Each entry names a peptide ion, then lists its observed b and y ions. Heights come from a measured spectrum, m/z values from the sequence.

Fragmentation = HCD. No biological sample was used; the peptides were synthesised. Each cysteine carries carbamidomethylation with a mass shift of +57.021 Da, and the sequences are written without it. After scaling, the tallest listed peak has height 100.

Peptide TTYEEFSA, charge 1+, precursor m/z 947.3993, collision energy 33
177.087 53.9 y2
203.103 80.8 b2
324.155 28.9 y3
366.166 46.1 b3
453.198 13.5 y4
495.209 100.0 b4
624.251 55.8 b5
771.320 9.6 b6

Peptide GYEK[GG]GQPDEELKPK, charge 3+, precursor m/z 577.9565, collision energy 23
147.113 1.0 y1
221.092 25.0 b2
244.166 12.0 y2
350.135 6.0 b3
372.261 3.0 y3
389.180 7.0 b6^2+
478.258 100.0 y8^2+
485.345 9.0 y4
495.220 4.0 b8^2+
542.288 2.0 y9^2+
570.798 44.0 y10^2+
592.273 17.0 b4
614.387 12.0 y5
624.262 4.0 b10^2+
649.294 4.0 b5
691.867 46.0 y11^2+
743.430 14.0 y6
744.852 4.0 b12^2+
756.389 90.0 y12^2+
777.353 39.0 b6
858.457 7.0 y7
955.509 38.0 y8
989.432 3.0 b8
1360.602 3.0 b11

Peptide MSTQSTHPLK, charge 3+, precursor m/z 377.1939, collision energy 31
147.113 54.0 y1
219.080 11.0 b2
247.658 2.0 y4^2+
260.197 14.0 y2
341.698 3.0 y6^2+
357.250 100.0 y3
405.727 4.0 y7^2+
456.251 7.0 y8^2+
494.309 14.0 y4
499.767 7.0 y9^2+
595.356 10.0 y5
682.388 56.0 y6
810.447 19.0 y7

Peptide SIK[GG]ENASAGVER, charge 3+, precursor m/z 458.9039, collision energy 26
175.119 6.0 y1
201.123 18.0 b2
230.629 1.0 y4^2+
266.148 8.0 y5^2+
304.162 11.0 y2
309.664 6.0 y6^2+
343.677 2.0 b5^2+
379.196 7.0 b6^2+
403.230 10.0 y3
422.712 4.0 b7^2+
458.230 2.0 b8^2+
460.251 100.0 y4
531.289 81.0 y5
572.304 4.0 b4
587.794 45.0 y10^2+
618.321 59.0 y6
686.347 6.0 b5
689.358 8.0 y7
757.384 12.0 b6
803.401 6.0 y8
844.416 4.0 b7
932.443 2.0 y9

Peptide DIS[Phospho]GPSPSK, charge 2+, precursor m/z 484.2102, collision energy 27
147.113 21.0 y1
229.118 27.0 b2
234.145 6.0 y2
258.145 2.0 y5^2+
331.198 33.0 y3
396.117 7.0 b3
515.282 20.0 y5
572.304 33.0 y6
739.302 100.0 y7

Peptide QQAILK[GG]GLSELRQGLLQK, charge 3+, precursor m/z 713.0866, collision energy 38
147.113 92.0 y1
257.124 38.0 b2
275.171 36.0 y2
328.162 29.0 b3
388.255 22.0 y3
441.246 17.0 b4
586.343 17.0 y10^2+
642.885 12.0 y11^2+
671.396 72.0 y12^2+
792.465 51.0 y13^2+
842.521 15.0 y7
849.007 57.0 y14^2+
905.549 15.0 y15^2+
955.605 42.0 y8
1171.679 64.0 y10
1284.763 19.0 y11
1341.785 100.0 y12
1583.923 19.0 y13